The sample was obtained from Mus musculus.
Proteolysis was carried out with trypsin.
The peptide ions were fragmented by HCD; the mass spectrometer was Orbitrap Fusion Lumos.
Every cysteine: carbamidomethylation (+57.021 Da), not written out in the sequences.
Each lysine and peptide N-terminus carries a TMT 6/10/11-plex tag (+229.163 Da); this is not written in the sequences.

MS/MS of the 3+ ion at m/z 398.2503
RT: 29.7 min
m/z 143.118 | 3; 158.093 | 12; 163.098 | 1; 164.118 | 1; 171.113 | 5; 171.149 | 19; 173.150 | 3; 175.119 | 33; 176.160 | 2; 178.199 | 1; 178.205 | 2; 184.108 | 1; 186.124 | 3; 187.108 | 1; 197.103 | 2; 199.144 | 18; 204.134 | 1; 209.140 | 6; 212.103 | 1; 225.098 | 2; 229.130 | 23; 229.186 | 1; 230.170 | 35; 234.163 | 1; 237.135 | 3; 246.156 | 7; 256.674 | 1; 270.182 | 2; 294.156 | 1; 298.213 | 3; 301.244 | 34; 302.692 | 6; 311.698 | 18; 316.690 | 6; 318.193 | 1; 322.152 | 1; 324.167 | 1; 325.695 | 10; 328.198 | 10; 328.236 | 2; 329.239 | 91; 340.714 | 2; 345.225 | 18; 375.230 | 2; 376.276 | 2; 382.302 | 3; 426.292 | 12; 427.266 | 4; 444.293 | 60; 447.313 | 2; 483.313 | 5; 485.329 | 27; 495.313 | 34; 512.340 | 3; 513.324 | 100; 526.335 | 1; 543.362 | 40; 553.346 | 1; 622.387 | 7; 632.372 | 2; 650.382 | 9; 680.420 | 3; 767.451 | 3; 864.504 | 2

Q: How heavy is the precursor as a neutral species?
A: 1191.729 Da, i.e. (m/z − 1.00728) × 3.

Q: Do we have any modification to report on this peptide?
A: No, none to report.

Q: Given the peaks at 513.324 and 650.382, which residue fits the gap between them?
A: Gap of 137.058 observed, consistent with residue mass 137.059 for histidine (H).

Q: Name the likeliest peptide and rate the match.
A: VPSHVVVAR - 0.99

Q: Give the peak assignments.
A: 143.118 (VA-CO internal) | 158.093 (y_1-NH3) | 171.113 (VA internal) | 171.149 (VV-CO internal) | 175.119 (y_1) | 197.103 (SH-CO internal) | 199.144 (VV internal) | 209.140 (HV-CO internal) | 225.098 (SH internal) | 229.130 (y_2-NH3) | 230.170 (whole tag) | 237.135 (HV internal) | 246.156 (y_2) | 270.182 (VVA internal) | 298.213 (VVV internal) | 301.244 (a_1) | 316.690 (b_4-H2O++) | 322.152 (PSH internal) | 324.167 (SHV internal) | 325.695 (b_4++) | 328.198 (y_3-NH3) | 329.239 (b_1) | 340.714 (y_6++) | 345.225 (y_3) | 375.230 (b_5++) | 426.292 (b_2) | 427.266 (y_4-NH3) | 444.293 (y_4) | 485.329 (a_3) | 495.313 (b_3-H2O) | 513.324 (b_3) | 526.335 (y_5-NH3) | 543.362 (y_5) | 622.387 (a_4) | 632.372 (b_4-H2O) | 650.382 (b_4) | 680.420 (y_6) | 767.451 (y_7) | 864.504 (y_8)

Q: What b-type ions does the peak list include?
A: b1, b2, b3, b4 and b5.